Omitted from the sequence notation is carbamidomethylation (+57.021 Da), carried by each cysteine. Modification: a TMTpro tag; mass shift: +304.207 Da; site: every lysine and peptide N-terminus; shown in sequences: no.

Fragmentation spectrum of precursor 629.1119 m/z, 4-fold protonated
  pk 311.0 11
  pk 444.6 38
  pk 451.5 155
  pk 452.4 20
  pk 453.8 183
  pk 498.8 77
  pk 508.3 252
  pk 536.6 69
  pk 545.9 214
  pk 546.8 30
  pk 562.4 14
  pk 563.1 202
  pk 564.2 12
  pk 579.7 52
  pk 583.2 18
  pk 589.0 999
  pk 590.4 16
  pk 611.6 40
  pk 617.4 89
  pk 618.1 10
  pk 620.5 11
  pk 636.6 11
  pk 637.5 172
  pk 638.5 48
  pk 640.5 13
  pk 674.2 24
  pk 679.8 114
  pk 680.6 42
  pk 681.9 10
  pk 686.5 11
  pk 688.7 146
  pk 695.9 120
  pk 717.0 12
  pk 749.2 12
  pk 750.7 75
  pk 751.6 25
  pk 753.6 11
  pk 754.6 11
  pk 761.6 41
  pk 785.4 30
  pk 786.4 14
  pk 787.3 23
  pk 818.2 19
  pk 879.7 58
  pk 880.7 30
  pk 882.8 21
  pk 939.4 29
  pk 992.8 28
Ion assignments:
mz,ion
451.5,y1+
452.4,y1+ isotope
453.8,b6+++
508.3,b7+++
545.9,b8+++
563.1,b4++
589.0,b9+++
611.6,b5++
637.5,y2+
638.5,y2+ isotope
679.8,b6++
688.7,b11+++ or y11-NH3+++
695.9,y8++
750.7,y3+
751.6,y3+ isotope
761.6,b7++
879.7,y4+
880.7,y4+ isotope
882.8,b9++
939.4,b10++
992.8,y5+
Best match: EKEEPHYIEIWK
Probability: 99%
Lower-ranked matches: n/a
Calculated monoisotopic mass: 2512.4147 Da
Precursor error: +1.5 ppm
Order not fixed by the main ion series: E1-E4

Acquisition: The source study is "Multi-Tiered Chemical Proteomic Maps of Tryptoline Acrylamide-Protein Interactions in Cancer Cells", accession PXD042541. The sample originates from Homo sapiens. Experimental condition: strain: Ramos; material: cells. Proteolysis was carried out with trypsin. Peptide fragmentation: CID. Expect fragment mass errors of up to 0.5 m/z.